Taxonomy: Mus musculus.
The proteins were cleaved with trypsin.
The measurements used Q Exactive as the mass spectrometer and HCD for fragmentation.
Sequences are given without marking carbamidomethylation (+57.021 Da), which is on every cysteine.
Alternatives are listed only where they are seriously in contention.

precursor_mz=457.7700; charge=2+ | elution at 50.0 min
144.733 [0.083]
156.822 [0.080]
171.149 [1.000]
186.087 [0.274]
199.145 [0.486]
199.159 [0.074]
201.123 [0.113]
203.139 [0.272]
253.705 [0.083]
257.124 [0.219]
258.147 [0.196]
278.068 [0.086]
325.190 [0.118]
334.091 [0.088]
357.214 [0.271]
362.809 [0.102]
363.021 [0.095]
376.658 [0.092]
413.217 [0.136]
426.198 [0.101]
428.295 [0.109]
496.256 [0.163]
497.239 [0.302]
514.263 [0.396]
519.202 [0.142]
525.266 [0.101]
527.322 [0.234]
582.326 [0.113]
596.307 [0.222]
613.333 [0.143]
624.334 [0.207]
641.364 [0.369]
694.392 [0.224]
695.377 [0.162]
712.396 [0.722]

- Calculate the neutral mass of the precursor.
  The neutral mass is 913.525 Da, from (m/z − 1.00728) × 2.

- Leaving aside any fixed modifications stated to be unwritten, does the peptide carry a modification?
  No.

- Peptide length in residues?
  10 residues long.

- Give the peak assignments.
  * 171.149 = a2
* 186.087 = internal-AN
* 199.145 = b2
* 201.123 = internal-VT
* 203.139 = y2
* 257.124 = internal-ANA
* 258.147 = internal-VTG
* 357.214 = b4
* 527.322 = b6
* 624.334 = b7-NH3
* 641.364 = b7
* 694.392 = b8-H2O
* 695.377 = b8-NH3
* 712.396 = b8

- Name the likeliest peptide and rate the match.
  VVTGVANALA, 98%

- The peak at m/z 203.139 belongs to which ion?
  Assignment for m/z 203.139: y2, i.e. the last 2 residues (LA), charge 1+.

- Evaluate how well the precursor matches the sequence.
  Compared with the calculated m/z (457.7689), the error amounts to +2.4 ppm.

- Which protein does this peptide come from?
  Hemoglobin fetal subunit beta (P02081, Bos taurus), residues 132 to 141.